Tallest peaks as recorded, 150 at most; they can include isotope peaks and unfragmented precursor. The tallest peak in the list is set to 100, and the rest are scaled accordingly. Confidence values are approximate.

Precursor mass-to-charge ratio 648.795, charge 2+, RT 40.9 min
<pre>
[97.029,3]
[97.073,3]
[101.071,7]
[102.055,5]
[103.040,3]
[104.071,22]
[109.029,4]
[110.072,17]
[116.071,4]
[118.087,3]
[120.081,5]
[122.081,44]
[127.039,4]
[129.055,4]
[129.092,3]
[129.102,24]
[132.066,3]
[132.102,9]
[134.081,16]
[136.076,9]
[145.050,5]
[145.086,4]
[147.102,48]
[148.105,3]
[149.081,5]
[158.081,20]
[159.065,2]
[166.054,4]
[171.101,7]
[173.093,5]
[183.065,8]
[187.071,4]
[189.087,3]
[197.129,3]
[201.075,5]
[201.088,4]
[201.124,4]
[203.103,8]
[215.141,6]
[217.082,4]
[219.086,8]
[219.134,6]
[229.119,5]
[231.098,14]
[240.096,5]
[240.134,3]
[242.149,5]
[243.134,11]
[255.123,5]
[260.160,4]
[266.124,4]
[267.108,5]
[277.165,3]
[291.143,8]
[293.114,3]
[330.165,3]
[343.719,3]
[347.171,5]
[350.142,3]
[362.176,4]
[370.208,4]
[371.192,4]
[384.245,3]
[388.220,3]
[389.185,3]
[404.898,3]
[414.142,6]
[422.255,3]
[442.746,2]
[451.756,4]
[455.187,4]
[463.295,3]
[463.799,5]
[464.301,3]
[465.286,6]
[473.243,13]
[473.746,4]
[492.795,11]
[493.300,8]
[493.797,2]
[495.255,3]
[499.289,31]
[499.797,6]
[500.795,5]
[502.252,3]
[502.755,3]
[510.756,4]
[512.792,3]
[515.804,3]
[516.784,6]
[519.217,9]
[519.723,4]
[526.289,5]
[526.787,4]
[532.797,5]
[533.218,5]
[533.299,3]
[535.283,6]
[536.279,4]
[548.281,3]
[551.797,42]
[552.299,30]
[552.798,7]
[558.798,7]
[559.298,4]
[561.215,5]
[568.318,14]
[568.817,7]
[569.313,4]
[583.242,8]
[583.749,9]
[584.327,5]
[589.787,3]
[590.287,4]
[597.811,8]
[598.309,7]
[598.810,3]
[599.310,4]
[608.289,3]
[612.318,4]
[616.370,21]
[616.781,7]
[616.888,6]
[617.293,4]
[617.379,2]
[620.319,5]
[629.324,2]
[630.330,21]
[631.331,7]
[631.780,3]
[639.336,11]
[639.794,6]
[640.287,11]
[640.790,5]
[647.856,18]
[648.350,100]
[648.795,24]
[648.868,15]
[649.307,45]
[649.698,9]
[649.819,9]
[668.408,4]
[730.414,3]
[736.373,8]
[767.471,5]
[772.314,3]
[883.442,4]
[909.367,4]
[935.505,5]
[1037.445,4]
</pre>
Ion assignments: {"132.102": "y1 +L", "260.160": "y2 +Q", "388.220": "y3 +Q", "736.373": "y6 +PNH", "883.442": "y7 +F", "510.756": "y8++ +H", "414.142": "b3 +M[+15.9949]EH", "561.215": "b4 +F", "772.314": "b6 +PN", "909.367": "b7 +H", "455.187": "b7++", "519.217": "b8++ +Q", "583.242": "b9++ +Q", "242.149": "y2-H2O", "243.134": "y2-NH3", "370.208": "y3-H2O", "371.192": "y3-NH3", "533.218": "a4", "639.794": "p-H2O++", "640.287": "p-NH3++", "648.795": "p++", "101.071": "immonium Q", "102.055": "immonium E", "110.072": "immonium H", "120.081": "immonium F", "519.723": "b8++ iso1", "583.749": "b9++ iso1", "640.790": "p-NH3++ iso1"}
Candidate sequences:
- M[+15.9949]EHFPNHQQL (prob. 99%)
Elemental formula: C56H81N17O17S | Theoretical neutral mass: 1295.5717 Da | Backbone bonds with an ion: 7 of 9 | Measured neutral mass: 1295.575 Da | Order not shown by the fragments: M1-E2, P5-N6

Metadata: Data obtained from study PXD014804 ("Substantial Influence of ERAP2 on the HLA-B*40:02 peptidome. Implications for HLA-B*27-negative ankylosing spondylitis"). Organism: Homo sapiens. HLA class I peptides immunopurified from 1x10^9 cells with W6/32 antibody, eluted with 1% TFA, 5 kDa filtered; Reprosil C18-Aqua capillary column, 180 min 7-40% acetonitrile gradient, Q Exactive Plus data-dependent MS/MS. Sample details: strain: HMy2.C1R transfected with HLA-B*40:02; material: B lymphoblastoid cells; extract: HLA class I-bound peptides (W6/32 immunoaffinity, acid elution). Which protease was used? None; the peptides were measured undigested. Frag. method: HCD.